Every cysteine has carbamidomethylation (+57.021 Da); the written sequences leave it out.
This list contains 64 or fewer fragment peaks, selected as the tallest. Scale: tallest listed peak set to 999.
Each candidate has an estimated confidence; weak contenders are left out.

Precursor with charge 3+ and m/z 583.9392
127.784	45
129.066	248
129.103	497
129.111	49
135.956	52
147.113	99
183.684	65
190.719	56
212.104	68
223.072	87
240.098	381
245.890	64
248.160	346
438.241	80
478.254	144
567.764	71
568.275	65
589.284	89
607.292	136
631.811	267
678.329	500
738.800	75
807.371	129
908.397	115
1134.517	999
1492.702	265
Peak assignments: y1-H2O 129.103 | y1 147.113 | b2-H2O 240.098 | y2 248.160 | y4 478.254 | y10++ 567.764 | y5-H2O 589.284 | y5 607.292 | y11++ 631.811 | y6 678.329 | y7 807.371 | y10 1134.517 | y13 1492.702
Possible identities:
1. EQTEKPETEAETETK (confident)
Modifications: none
Chemical formula: C71H116N18O33
Precursor mass error: +0.3 ppm
Bond coverage: 9 of 14
Protein match: Uncharacterized protein LOC113505176 (LOC113505176, A0A7E5WTE2)
Location: 11-25
Species: Trichoplusia ni
Neutral mass: 1748.796 Da
Order not fixed by the main ion series: E1-Q2, T3-E4, P6-T8, T12-E13

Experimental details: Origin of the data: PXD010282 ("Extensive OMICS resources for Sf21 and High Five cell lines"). Organisms in this study: Spodoptera frugiperda and Trichoplusia ni. Protease for the digest: trypsin. Charge deconvolution was applied to those fragments whose charge was readable.